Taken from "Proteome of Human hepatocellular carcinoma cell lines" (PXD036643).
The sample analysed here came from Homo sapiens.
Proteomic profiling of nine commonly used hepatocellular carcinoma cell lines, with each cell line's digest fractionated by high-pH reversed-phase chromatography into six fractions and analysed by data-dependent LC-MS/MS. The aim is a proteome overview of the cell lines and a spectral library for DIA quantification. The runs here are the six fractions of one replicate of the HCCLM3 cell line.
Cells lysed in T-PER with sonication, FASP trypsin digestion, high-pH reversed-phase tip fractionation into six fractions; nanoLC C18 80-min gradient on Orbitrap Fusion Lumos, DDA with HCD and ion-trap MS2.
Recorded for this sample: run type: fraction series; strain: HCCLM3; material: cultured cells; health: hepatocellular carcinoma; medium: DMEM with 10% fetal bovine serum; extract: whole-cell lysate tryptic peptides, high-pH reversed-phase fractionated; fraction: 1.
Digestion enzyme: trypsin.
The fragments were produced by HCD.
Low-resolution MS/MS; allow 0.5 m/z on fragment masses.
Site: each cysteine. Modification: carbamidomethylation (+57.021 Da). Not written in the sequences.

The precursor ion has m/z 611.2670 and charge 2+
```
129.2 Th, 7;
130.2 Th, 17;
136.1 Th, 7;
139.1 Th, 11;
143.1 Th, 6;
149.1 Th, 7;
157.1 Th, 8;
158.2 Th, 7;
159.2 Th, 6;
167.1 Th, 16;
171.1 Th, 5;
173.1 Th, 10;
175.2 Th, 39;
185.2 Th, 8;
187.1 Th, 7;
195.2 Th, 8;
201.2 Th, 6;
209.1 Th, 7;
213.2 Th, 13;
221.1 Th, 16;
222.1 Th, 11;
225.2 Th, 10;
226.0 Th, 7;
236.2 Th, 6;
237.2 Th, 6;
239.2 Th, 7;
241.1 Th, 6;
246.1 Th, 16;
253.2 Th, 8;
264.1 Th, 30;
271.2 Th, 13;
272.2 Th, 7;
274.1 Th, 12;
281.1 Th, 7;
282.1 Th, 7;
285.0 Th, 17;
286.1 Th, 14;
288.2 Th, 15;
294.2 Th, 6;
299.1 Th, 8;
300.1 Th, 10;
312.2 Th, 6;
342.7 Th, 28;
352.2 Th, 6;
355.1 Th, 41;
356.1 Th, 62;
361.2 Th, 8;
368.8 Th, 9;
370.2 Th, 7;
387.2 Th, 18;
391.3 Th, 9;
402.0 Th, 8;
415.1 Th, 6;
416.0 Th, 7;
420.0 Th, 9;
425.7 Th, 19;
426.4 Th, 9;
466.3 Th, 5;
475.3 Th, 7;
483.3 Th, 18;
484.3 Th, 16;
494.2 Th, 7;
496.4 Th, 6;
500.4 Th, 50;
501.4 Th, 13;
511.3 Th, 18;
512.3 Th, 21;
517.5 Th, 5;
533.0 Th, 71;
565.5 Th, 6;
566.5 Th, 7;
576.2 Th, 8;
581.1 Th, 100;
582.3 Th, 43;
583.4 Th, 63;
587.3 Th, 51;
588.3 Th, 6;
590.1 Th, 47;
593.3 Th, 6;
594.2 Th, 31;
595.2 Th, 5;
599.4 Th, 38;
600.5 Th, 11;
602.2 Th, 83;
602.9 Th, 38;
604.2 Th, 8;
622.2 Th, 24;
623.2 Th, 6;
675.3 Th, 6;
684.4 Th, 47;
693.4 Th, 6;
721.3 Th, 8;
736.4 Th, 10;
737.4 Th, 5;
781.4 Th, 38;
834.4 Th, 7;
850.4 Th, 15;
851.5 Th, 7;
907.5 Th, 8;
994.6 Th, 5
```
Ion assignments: a1 at 129.2, y1-H2O at 157.1, y1 at 175.2, b2-H2O at 253.2, b2 at 271.2, y3-NH3 at 370.2, y3 at 387.2, p-H2O(2+) at 602.2, b6 at 675.3
Hits: {"RNMMAACDPR": "95%"}
Formula: C46H80N18O15S3
Monoisotopic mass: 1220.5213 Da
Matched intensity: 11%
Cleavages seen: 4 of 9
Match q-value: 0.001
Organism: Homo sapiens
Neutral mass: 1220.519 Da
Termini: one end was not made by the enzyme
Order not fixed by the main ion series: R1-N2, M3-A6, D8-P9